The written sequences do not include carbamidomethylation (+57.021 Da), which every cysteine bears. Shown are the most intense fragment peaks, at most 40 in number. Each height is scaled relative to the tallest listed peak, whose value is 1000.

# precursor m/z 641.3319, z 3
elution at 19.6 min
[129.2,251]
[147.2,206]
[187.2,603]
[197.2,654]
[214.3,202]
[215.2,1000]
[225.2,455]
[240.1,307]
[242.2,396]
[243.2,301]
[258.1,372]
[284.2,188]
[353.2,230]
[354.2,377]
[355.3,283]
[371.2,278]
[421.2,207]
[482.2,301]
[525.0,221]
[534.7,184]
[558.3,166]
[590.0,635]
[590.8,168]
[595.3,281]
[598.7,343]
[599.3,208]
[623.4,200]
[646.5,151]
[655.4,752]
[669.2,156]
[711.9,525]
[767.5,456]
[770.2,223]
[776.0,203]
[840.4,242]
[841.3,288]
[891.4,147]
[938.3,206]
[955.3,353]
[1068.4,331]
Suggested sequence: ELEQLIQLNATTM[+15.9949]HHK
Confidence in the match: 99%
Modified residues: oxidation on M13 | Calculated monoisotopic mass: 1920.9727 Da | Mass error: +0.6 ppm | Matched intensity: 36% | Bonds covered: 12 of 15 | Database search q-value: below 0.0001 | Order taken from the database: E1-L2, T12-H14
Peak identities: 147.2 y_1, 284.2 y_2, 421.2 y_3 or y_7(2+), 534.7 y_9(2+), 595.3 b_5-18, 598.7 y_10(2+), 655.4 y_11(2+), 669.2 y_5, 711.9 y_12(2+), 770.2 y_6, 776.0 y_13(2+), 840.4 y_14(2+), 841.3 y_7, 938.3 y_8-17, 955.3 y_8, 1068.4 y_9

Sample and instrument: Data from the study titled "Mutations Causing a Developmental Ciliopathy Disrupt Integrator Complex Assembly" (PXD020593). Species listed for the study: Drosophila melanogaster and Homo sapiens. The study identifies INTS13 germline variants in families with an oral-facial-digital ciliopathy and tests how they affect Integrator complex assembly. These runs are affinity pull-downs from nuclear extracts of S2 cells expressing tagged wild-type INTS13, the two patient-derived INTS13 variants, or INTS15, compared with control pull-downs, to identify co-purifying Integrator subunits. Sample details: strain: S2. The peptides result from digestion with trypsin. Spectra were acquired on Orbitrap Fusion. Expect fragment mass errors of up to 0.5 m/z.